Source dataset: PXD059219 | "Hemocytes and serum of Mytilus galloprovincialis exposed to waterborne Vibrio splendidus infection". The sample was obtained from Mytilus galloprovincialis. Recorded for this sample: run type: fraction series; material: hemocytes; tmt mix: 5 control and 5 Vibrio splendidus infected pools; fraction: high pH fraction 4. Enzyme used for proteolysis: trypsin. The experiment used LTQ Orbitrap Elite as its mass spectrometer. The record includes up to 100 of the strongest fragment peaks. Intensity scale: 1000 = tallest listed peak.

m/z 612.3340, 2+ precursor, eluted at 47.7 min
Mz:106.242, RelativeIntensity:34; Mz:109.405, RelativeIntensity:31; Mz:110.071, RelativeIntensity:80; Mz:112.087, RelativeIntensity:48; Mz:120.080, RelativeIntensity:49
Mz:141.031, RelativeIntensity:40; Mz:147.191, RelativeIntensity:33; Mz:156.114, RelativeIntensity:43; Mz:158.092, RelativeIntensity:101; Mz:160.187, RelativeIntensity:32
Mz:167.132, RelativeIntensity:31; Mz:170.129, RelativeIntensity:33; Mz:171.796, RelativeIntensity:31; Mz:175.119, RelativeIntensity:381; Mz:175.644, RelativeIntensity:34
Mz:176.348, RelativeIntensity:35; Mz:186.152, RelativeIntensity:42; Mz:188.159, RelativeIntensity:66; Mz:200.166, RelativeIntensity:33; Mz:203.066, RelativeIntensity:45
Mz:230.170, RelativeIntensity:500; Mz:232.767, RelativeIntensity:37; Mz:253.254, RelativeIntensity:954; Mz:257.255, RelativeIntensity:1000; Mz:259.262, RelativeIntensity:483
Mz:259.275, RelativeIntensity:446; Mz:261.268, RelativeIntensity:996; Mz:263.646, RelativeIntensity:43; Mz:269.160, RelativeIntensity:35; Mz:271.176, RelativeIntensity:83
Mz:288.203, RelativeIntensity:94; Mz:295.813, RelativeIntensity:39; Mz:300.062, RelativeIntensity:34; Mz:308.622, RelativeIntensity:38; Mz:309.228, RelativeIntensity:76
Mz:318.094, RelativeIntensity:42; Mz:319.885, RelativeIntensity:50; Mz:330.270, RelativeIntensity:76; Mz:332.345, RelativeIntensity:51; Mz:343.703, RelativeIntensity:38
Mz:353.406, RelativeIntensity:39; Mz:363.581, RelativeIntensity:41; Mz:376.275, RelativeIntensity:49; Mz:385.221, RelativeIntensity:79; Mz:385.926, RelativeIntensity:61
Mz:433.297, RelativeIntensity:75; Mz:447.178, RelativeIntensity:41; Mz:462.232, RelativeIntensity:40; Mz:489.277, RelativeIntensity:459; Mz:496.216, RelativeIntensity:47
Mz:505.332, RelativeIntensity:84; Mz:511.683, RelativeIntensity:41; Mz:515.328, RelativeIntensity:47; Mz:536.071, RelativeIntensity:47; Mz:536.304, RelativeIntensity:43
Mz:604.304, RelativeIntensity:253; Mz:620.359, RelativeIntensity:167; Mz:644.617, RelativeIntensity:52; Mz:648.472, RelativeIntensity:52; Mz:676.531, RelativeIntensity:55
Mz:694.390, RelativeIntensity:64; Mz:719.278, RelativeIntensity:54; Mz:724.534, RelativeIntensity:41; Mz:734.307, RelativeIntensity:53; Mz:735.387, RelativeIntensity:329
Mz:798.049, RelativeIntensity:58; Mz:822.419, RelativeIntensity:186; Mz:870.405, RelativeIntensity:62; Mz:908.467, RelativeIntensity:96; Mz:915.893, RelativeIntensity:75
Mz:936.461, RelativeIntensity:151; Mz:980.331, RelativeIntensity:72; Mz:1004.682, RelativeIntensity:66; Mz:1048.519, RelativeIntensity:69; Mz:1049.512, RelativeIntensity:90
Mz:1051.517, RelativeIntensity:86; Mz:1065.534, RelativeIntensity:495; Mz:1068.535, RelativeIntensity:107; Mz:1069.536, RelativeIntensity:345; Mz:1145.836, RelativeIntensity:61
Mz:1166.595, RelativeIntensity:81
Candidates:
- K[TMT6plex]FDDSNLR (possible)
- [TMT6plex]-KFDDSNLR (unlikely)
Annotation under the best match:
- imm. R-NH3, 112.09
- imm. F, 120.08
- y1-NH3, 158.09
- y1, 175.12
- whole tag, 230.17
- y2-NH3, 271.18
- y2, 288.20
- int DDS, 318.09
- a1, 330.27
- y3-NH3, 385.22
- y4, 489.28
- b2, 505.33
- y5, 604.30
- b3, 620.36
- b4, 735.39
- b5, 822.42
- a6, 908.47
- b6, 936.46